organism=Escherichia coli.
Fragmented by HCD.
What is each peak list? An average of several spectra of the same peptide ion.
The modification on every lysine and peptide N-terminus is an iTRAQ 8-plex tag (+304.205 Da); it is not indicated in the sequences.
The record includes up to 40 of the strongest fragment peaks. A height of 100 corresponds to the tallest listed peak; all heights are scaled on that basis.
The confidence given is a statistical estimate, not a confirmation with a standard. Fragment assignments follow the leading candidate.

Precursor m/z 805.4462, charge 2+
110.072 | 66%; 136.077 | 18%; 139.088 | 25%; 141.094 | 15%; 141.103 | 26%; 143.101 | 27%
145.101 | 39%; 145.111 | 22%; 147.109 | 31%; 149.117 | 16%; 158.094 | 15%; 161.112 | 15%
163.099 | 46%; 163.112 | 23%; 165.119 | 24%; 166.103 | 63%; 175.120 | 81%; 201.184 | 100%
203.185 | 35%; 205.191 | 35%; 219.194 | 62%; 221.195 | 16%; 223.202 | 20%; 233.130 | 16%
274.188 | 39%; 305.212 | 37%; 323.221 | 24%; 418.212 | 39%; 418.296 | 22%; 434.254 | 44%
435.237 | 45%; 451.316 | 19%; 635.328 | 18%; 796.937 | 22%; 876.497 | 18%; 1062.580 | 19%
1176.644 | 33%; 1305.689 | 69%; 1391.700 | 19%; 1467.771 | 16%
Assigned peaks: 136.077 [Y immonium] | 158.094 [y1-NH3] | 175.120 [y1] | 305.212 [cleaved tag] | 418.212 [y3-NH3] | 434.254 [b1] | 435.237 [y3] | 635.328 [b3] | 796.937 [precursor-NH3 2+] | 876.497 [y7] | 1062.580 [b7] | 1176.644 [y10]
Rank 1: ENSVLNTIPYR (confidence 99%)
Chemical formula: C64[13C]7H116N19[15N]O22; Theoretical neutral mass: 1608.8778 Da; Residues the ladder does not order: N2-S3, L5-T7, P9-Y10